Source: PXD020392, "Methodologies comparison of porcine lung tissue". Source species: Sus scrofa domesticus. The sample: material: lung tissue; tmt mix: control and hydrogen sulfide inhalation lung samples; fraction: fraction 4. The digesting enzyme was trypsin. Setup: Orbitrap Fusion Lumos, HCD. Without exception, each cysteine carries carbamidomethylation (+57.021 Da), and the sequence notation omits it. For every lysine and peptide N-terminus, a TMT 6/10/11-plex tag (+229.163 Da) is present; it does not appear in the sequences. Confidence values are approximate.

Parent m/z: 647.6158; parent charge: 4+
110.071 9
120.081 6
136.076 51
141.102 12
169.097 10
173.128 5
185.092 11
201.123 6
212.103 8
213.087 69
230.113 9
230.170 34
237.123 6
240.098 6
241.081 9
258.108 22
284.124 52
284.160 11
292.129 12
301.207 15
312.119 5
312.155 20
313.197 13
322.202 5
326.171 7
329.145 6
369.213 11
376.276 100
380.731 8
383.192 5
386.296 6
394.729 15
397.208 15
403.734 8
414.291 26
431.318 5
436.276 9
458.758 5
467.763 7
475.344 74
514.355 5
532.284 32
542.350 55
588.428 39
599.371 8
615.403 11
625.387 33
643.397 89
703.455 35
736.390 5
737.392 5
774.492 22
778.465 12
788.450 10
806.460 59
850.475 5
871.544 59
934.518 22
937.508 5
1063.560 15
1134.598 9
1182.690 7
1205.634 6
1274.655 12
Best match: AIQTYQEAASLPDVPADLVK (99%)
Monoisotopic mass: 2586.4311 Da
Mass error: +1.2 ppm
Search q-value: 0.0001
From protein: Aspartyl/asparaginyl beta-hydroxylase (ASPH, A0A8D0UPP9)
Observed mass: 2586.434 Da
Stretches of unproven order: S10-L11, P12-V14
Peak annotations: 376.276 = y1; 643.397 = b4; 475.344 = y2; 213.087 = internal PD; 871.544 = y6; 806.460 = b5; 542.350 = b3; 284.124 = internal PAD; 136.076 = Imm-Y; 588.428 = y3; 703.455 = y4; 230.170 = cleaved tag; 625.387 = b4-H2O; 414.291 = b2; 774.492 = y5; 934.518 = b6; 258.108 = internal QE; 312.155 = internal PDV; 397.208 = internal PADL; 1063.560 = b7; 301.207 = b1; 141.102 = internal PA-CO; 1274.655 = b10-H2O; 292.129 = internal YQ; 778.465 = a5; 185.092 = internal PD-CO; 615.403 = a4; 369.213 = internal ASLP; 169.097 = internal PA; 788.450 = b5-H2O; 436.276 = y6 2+; 1134.598 = b8; 230.113 = internal QT; 212.103 = internal QT-H2O; 1182.690 = y9; 326.171 = internal LPD; 201.123 = internal SL; 329.145 = internal QEA; 386.296 = a2; 240.098 = internal QE-H2O; 1205.634 = b9; 514.355 = a3; 383.192 = internal DVPA; 173.128 = internal SL-CO